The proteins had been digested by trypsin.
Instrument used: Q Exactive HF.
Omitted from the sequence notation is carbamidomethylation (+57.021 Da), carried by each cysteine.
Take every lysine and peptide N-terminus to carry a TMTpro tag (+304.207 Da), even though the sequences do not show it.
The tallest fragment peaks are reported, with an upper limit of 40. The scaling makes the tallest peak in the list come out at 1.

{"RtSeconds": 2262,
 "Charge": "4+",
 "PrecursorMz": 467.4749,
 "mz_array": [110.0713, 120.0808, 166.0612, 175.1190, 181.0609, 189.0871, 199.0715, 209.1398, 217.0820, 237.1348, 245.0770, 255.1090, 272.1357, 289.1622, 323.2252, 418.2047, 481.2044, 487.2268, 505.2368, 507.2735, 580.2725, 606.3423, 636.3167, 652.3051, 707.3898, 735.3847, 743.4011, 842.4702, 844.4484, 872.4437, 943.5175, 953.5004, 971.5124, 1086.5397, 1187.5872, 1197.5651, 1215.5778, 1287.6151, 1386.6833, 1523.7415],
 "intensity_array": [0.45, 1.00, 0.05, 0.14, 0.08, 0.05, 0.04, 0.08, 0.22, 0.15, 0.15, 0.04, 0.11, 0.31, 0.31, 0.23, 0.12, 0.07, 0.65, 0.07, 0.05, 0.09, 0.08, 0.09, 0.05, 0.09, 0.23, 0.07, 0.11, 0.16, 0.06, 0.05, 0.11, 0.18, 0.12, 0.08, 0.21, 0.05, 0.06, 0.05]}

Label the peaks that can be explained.
y1: 175.12
y2: 289.16
y3: 418.20
y4: 505.24
y5: 652.31
b6: 971.51
b7: 1086.54
b8: 1215.58
y2-NH3: 272.14
y4-H2O: 487.23
b6-H2O: 953.50
b8-H2O: 1197.57
a6: 943.52
a8: 1187.59
int SE-CO: 189.09
int SE-H2O: 199.07
int VH-CO: 209.14
int SE: 217.08
int VH: 237.13
int DE: 245.08
immonium H: 110.07
immonium F: 120.08

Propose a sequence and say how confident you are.
DEVHVSDEFSENR
How sure: firm

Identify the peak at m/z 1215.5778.
m/z 1215.5778 corresponds to b8, i.e. the first 8 residues (DEVHVSDE), charge 1+.

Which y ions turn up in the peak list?
y1, y2, y3, y4 and y5.

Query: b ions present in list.
b6, b7 and b8.

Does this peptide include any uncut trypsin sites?
No, none.